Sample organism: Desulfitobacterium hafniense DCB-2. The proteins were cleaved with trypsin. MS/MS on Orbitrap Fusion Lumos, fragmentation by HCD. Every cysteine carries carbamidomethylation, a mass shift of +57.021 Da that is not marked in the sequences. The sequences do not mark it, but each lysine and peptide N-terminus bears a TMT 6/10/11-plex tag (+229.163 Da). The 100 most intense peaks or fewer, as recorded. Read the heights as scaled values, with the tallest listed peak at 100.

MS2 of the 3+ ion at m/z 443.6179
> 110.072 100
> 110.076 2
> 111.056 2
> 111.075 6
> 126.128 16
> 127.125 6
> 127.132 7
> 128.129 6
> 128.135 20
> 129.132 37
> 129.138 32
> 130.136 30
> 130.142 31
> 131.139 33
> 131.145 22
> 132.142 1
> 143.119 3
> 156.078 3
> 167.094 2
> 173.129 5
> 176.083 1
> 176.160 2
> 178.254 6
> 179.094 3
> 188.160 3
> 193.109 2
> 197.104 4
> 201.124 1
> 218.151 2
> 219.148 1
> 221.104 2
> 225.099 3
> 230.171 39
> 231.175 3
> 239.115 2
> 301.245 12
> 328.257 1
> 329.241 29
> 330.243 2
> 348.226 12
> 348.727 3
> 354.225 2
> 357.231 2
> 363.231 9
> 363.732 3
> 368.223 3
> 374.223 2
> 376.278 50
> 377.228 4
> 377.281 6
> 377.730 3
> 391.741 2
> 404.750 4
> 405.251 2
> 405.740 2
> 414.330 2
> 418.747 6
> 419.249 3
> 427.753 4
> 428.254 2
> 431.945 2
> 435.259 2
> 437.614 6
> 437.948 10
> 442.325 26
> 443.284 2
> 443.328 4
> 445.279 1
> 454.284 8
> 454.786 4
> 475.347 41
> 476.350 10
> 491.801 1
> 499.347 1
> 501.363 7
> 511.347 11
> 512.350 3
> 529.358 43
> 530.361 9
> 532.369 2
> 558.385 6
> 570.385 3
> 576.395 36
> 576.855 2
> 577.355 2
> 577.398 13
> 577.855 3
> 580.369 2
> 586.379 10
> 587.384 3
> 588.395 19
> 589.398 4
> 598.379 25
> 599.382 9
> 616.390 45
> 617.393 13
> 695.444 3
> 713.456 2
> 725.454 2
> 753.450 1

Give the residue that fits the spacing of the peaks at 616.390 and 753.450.
A difference of 137.060 is observed; it matches histidine (H), residue mass 137.059.

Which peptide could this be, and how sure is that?
VLSSHTVK
Match confidence: confident
Runners-up: none close

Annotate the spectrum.
110.072 immonium H | 376.278 y1 | 616.390 b4 | 529.358 b3 | 475.347 y2 | 230.171 tag ion | 129.132 tag reporter | 576.395 y3 | 131.139 tag reporter | 129.138 tag reporter | 130.142 tag reporter | 130.136 tag reporter | 329.241 b1 | 598.379 b4-18 | 131.145 tag reporter | 128.135 tag reporter | 588.395 a4 | 126.128 tag reporter | 617.393 b4 iso1 | 577.398 y3 iso1 | 301.245 a1 | 348.226 y4-18^2+ | 511.347 b3-18 | 476.350 y2 iso1 | 437.948 precursor-18^3+ iso1 | 530.361 b3 iso1 | 599.382 b4-18 iso1 | 501.363 a3 | 127.132 tag reporter | 377.281 y1 iso1 | 127.125 tag reporter | 437.614 precursor-18^3+ | 128.129 tag reporter | 558.385 y3-18 | 111.075 immonium H iso1 | 418.747 b6-18^2+ | 173.129 internal LS-28 | 589.398 a4 iso1 | 197.104 internal SH-28 | 377.228 b5^2+ | 427.753 b6^2+ | 225.099 internal SH | 368.223 b5-18^2+ | 231.175 tag ion iso1 | 419.249 b6-18^2+ iso1 | 377.730 b5^2+ iso1 | 512.350 b3-18 iso1 | 695.444 y4-18 | 348.727 y4-18^2+ iso1 | 239.115 internal HT | 725.454 a5 | 414.330 a2 | 330.243 b1 iso1 | 391.741 y5-18^2+ | 435.259 y6-18^2+ | 221.104 internal HT-18 | 428.254 b6^2+ iso1 | 357.231 y4^2+ | 713.456 y4 | 132.142 tag reporter iso1 | 491.801 y7-18^2+ | 201.124 internal LS | 753.450 b5